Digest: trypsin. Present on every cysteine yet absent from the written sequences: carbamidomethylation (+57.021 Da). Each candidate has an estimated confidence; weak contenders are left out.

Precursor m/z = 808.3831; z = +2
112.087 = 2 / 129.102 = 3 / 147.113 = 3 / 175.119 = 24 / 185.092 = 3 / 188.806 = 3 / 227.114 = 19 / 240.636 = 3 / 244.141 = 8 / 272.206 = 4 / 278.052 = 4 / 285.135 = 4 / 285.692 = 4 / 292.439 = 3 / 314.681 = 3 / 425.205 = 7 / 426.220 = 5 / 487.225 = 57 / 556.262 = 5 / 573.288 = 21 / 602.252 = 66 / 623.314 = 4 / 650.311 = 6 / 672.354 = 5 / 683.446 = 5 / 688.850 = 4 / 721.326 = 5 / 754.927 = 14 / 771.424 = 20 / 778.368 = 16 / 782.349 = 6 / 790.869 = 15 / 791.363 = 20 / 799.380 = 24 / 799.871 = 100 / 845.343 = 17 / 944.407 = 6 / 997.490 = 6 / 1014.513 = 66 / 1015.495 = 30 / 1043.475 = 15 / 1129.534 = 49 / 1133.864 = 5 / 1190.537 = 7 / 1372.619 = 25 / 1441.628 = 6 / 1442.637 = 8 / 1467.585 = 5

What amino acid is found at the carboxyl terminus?
Arginine [R].

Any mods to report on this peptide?
No reportable modification.

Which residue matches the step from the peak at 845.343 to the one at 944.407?
Between the peaks lies a gap of 99.064, matching valine (V), for which the residue mass is 99.068.

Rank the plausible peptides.
SRGADDNEVVFHNR
Chance of being right: 99%
Runners-up: none

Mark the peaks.
175.119 y1, 426.220 y3, 573.288 y4, 672.354 y5, 771.424 y6, 1014.513 y8, 1129.534 y9, 1372.619 y12, 244.141 b2, 487.225 b5, 602.252 b6, 845.343 b8, 944.407 b9, 1043.475 b10, 1190.537 b11, 1441.628 b13, 721.326 b13++, 556.262 y4-NH3, 997.490 y8-NH3, 227.114 b2-NH3, 799.380 parent-H2O++, 799.871 parent-NH3++, 285.135 internal FH, 112.087 immonium R-NH3, 1442.637 b13 isotope

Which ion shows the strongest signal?
m/z 799.871 is assigned as parent-NH3++, that is, the whole peptide after loss of ammonia.

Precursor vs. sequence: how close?
The calculated m/z equals 808.3822; accordingly, the error equals +1.1 ppm.